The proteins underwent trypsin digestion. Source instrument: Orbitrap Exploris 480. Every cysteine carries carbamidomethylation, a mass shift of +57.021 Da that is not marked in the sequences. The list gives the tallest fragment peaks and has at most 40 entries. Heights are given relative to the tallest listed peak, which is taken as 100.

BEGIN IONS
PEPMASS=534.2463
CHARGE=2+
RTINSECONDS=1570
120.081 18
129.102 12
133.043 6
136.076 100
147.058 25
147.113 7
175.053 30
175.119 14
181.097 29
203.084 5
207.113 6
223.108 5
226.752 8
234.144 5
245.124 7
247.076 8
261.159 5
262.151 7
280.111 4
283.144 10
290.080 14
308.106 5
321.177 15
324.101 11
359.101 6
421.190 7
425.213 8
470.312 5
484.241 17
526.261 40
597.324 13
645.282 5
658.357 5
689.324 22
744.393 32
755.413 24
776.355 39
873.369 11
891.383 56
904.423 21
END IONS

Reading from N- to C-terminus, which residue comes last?
Lysine, written K.

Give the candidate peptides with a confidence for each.
YCFLYSSK (very strong)

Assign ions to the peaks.
147.11 [y1+], 234.14 [y2+], 321.18 [y3+], 484.24 [y4+], 597.32 [y5+], 744.39 [y6+], 904.42 [y7+], 324.10 [b2+], 129.10 [y1-H2O+], 421.19 [int. CFL], 120.08 [imm F], 133.04 [imm C(cam)], 136.08 [imm Y]

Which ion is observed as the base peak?
The ion imm Y accounts for m/z 136.076: the immonium ion of tyrosine.